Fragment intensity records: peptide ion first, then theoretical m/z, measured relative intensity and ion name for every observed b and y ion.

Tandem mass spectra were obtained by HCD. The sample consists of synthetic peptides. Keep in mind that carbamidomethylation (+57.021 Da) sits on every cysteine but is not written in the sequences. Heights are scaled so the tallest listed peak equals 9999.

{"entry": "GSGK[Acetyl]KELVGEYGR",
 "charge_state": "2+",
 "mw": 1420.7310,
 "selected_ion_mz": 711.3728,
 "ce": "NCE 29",
 "mz_array": [145.061,175.119,232.140,372.188,395.204,500.283,524.246,525.783,581.268,610.835,629.325,639.346,680.336,682.862,742.409,793.420,841.478,922.463,1027.542,1050.558,1190.605,1220.663],
 "intensity_array": [200,800,800,3100,2800,800,800,1800,8700,1400,1700,4399,4799,1200,1999,4899,2700,9999,900,6098,300,200],
 "ann": ["b2","y1","y2","b4","y3","b5","y4","y9++","y5","y10++","b6","y11++","y6","y12++","b7","y7","b8","y8","b10","y9","b11","y10"]}

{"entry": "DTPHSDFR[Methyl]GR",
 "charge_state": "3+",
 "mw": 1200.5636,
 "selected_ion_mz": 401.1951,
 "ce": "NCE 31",
 "mz_array": [175.119,217.082,232.140,275.166,332.680,376.196,444.725,451.194,493.252,549.326,653.253,664.353,751.385],
 "intensity_array": [300,600,400,9999,200,3100,5698,200,6000,500,100,200,300],
 "ann": ["y1","b2","y2","y4++","y5++","y6++","y7++","b4","y8++","y4","b6","y5","y6"]}

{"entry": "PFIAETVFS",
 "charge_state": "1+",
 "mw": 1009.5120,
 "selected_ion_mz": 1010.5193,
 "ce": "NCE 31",
 "mz_array": [245.128,253.118,358.213,429.250,558.292,659.340,758.408],
 "intensity_array": [9999,300,6298,3899,2900,2400,600],
 "ann": ["b2","y2","b3","b4","b5","b6","b7"]}

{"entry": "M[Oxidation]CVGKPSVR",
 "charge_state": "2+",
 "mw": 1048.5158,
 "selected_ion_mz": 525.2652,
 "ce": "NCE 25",
 "mz_array": [175.119,308.073,371.732,407.142,458.272,464.163,586.367,592.258,643.389,742.457,875.411,902.488],
 "intensity_array": [1999,5898,600,6401,9999,1999,1000,1899,8998,4799,600,1100],
 "ann": ["y1","b2","y7++","b3","y4","b4","y5","b5","y6","y7","b8","y8"]}

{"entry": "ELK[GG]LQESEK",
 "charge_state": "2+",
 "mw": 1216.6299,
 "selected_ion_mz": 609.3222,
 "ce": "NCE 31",
 "mz_array": [147.113,243.134,276.155,363.187,485.272,488.259,492.230,544.801,620.289,733.373,975.511],
 "intensity_array": [2400,600,800,3100,2300,4099,3401,1200,5297,9999,4299],
 "ann": ["y1","b2","y2","y3","b3","y7++","y4","y8++","y5","y6","y7"]}